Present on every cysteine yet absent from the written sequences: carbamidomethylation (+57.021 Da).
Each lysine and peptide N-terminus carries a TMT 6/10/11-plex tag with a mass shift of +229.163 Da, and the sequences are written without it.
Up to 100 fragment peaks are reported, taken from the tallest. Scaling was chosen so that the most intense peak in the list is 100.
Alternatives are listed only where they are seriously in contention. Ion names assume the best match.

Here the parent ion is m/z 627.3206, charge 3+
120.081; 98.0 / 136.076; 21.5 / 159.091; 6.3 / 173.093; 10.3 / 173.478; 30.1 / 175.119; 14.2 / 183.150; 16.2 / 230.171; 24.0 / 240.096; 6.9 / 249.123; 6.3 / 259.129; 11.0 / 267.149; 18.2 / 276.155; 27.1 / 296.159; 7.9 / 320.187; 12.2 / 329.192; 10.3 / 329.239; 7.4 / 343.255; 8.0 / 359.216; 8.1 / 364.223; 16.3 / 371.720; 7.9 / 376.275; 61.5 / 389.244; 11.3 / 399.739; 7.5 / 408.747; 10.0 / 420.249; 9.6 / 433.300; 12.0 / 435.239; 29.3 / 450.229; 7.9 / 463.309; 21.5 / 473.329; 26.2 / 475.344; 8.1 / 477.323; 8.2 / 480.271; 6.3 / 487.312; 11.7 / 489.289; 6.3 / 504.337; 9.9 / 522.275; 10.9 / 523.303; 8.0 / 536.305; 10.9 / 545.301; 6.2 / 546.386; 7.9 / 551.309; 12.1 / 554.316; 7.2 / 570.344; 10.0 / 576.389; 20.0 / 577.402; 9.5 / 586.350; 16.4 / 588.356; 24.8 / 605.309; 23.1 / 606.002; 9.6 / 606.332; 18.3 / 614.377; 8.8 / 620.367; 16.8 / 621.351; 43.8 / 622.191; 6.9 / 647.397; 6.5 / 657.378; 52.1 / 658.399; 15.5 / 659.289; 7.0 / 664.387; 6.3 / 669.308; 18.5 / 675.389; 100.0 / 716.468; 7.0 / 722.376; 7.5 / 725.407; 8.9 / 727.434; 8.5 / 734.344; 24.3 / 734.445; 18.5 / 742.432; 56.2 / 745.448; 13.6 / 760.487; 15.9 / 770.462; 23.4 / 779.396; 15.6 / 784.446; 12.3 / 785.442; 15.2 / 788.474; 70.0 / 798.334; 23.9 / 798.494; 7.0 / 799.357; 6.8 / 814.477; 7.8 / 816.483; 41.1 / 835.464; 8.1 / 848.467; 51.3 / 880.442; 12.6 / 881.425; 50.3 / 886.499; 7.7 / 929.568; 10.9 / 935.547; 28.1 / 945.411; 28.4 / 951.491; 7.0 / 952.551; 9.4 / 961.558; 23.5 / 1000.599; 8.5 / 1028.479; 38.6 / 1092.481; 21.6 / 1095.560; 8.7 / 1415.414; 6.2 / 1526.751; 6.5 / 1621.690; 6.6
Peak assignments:
y1 +R 175.119
y3 +PY 435.239
y5 +SM(+15.99) 669.308
y6 +E 798.334
y7 +F 945.411
y8 +F 1092.481
b1 +V 329.239
b3 +SA 487.312
b4 +T 588.356
b5 +S 675.389
b6 +I 788.474
b7 +F 935.547
y5-CH4SO 605.309
y6-CH4SO 734.344
y8-CH4SO 1028.479
b4-H2O 570.344
b5-H2O 657.378
b6-H2O 770.462
a5 647.397
immonium F 120.081
immonium Y 136.076
intact tag 230.171
Candidates: {"VSATSIFFESM(+15.99)PYR": "almost certain, 99%"}
Elemental formula: C83[13C]4H131N18[15N]O25S | Calculated mass: 1878.9389 Da | Intensity explained: 39% | Backbone bonds with an ion: 10 of 13 | Taxon: Chlamydomonas reinhardtii | Order not fixed by the main ion series: S2-A3, S10-M11, P12-Y13

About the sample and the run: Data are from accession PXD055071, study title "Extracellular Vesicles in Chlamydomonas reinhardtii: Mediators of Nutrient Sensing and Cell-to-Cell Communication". The specimen is from Chlamydomonas reinhardtii. Sample conditions: material: extracellular vesicles from culture medium. enzyme=trypsin. Note that the data were acquired on Orbitrap Fusion with HCD fragmentation.